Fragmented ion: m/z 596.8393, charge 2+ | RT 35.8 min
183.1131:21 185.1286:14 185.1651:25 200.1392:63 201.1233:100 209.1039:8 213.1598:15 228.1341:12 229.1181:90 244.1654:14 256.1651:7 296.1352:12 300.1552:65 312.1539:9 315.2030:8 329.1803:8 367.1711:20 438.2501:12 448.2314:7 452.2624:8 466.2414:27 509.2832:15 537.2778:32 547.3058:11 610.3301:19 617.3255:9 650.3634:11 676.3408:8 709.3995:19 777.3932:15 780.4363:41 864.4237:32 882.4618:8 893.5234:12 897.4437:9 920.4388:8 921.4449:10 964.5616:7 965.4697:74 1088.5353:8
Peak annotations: 185.1286 int. LA; 201.1233 a2; 209.1039 int. HA; 228.1341 int. AVG; 229.1181 b2; 244.1654 y2; 256.1651 int. AIA; 296.1352 int. GTH; 300.1552 b3; 315.2030 y3; 329.1803 int. AVGT; 367.1711 int. GTHA; 452.2624 y4; 610.3301 y6; 709.3995 y7; 780.4363 y8; 893.5234 y9; 964.5616 y10
Suggested sequence: DLAIAVGTHAPK - 98%
PTMs: none; Molecular formula: C53H89N15O16; Calculated mass: 1191.6612 Da; Precursor error: +2.4 ppm; Backbone bonds with an ion: 8 of 11; Protein match: Malate dehydrogenase (LMXM_33_0160, E9B4I3); Precursor neutral mass: 1191.664 Da; Residues the ladder does not order: D1-L2, G7-T8, P11-K12

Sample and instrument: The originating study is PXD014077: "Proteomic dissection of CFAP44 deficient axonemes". Origin (species): Leishmania mexicana MHOM/GT/2001/U1103. Recorded for this sample: strain: MHOM/GT/2001/U1103 Cas9 T7; material: flagellar skeletons (axonemes) of promastigotes; genotype: parental (Cas9 T7); extract: detergent- and salt-insoluble flagellar skeleton fraction. The digesting enzyme was trypsin. Tandem mass spectra were obtained on Q Exactive by means of HCD fragmentation.